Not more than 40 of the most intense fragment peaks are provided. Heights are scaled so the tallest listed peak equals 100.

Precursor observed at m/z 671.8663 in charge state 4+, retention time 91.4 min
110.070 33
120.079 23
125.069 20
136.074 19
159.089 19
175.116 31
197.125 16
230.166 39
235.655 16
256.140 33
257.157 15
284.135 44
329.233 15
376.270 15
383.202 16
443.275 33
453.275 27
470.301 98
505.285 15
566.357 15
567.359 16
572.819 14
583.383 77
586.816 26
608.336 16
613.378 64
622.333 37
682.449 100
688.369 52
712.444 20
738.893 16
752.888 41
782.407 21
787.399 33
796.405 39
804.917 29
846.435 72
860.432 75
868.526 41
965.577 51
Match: (+229.16)-VNLGVGAYRTDESQPWVLPVVR
Confidence: very high
Formula: C119[13C]4H195N32[15N]O34
Monoisotopic mass: 2683.4649 Da
Mass error: -10.7 ppm
From protein: Aspartate aminotransferase, cytoplasmic (Got1, P05201)
Position in protein: 34-55
Taxon: Mus musculus
Stretches of unproven order: L3-G4, G6-D11, P19-V21
Ions assigned:
110.070 33 n/a
120.079 23 n/a
125.069 20 n/a
136.074 19 Imm-Y
159.089 19 Imm-W
175.116 31 y_1
197.125 16 internal PV
230.166 39 cleaved tag
235.655 16 y_4^2+
256.140 33 internal PW-28
257.157 15 y_2-17
284.135 44 internal PW
329.233 15 b_1
376.270 15 n/a
383.202 16 internal PWV
443.275 33 b_2
453.275 27 y_4-17
470.301 98 y_4
505.285 15 n/a
566.357 15 y_5-17
567.359 16 n/a
572.819 14 n/a
583.383 77 y_5
586.816 26 n/a
608.336 16 n/a
613.378 64 b_4
622.333 37 n/a
682.449 100 y_6
688.369 52 b_11^2+
712.444 20 b_5
738.893 16 n/a
752.888 41 b_12^2+
782.407 21 n/a
787.399 33 b_13-18^2+
796.405 39 b_13^2+
804.917 29 n/a
846.435 72 n/a
860.432 75 b_14^2+
868.526 41 y_7
965.577 51 y_8

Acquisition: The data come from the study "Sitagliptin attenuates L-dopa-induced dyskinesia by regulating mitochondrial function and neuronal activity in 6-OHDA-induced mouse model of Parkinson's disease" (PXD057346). The sample material stems from Mus musculus. Experimental condition: run type: fraction series; material: striatum; mixed conditions: vehicle + L-dopa and sitagliptin + L-dopa; fraction: fraction 09. Digestion was done with trypsin. Data were collected with HCD fragmentation on Orbitrap Exploris 240.